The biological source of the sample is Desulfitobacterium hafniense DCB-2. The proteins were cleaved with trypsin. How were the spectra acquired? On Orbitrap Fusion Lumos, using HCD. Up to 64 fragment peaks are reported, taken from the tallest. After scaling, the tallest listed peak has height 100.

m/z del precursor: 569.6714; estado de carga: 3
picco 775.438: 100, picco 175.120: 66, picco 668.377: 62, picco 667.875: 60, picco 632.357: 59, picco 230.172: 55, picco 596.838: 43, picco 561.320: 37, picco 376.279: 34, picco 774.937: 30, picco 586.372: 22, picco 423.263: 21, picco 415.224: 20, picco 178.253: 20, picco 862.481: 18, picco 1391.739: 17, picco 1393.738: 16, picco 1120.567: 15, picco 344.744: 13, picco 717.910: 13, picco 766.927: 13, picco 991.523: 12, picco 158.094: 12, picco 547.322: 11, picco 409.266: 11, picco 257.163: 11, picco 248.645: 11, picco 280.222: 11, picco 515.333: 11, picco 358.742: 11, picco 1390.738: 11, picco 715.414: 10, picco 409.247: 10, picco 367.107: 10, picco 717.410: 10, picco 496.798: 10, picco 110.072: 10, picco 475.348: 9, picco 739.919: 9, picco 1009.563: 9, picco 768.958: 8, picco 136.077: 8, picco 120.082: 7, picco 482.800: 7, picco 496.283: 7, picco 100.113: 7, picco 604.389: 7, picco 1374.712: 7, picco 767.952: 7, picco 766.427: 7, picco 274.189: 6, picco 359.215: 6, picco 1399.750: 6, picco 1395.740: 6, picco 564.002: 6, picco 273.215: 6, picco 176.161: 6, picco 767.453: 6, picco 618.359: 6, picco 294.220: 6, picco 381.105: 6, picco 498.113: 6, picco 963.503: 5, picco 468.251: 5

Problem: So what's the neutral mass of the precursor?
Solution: Applying (m/z − 1.00728) × 3 yields 1705.992 Da.

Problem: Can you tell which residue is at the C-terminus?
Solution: Arginine, R.

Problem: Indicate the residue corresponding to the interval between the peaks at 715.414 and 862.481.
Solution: Delta = 147.067; match: phenylalanine (F) (residue mass 147.068).

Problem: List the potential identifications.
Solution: [+229.1629]-K[+229.1629]EEFEAAAVVR, very strong

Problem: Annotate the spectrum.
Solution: 120.082 -> imm F, 158.094 -> y1-NH3, 175.120 -> y1, 230.172 -> cleaved tag, 257.163 -> y2-NH3, 274.189 -> y2, 294.220 -> b1(2+), 358.742 -> b2(2+), 423.263 -> b3(2+), 496.798 -> b4(2+), 515.333 -> y5, 561.320 -> b5(2+), 586.372 -> y6, 596.838 -> b6(2+), 632.357 -> b7(2+), 667.875 -> b8(2+), 668.377 -> b8(2+) M+1, 715.414 -> y7, 717.410 -> b9(2+), 717.910 -> b9(2+) M+1, 862.481 -> y8, 991.523 -> y9, 1120.567 -> y10

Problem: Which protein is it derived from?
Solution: UvrB/UvrC protein (Dhaf_0387, B8G1T1), residues 143 to 153.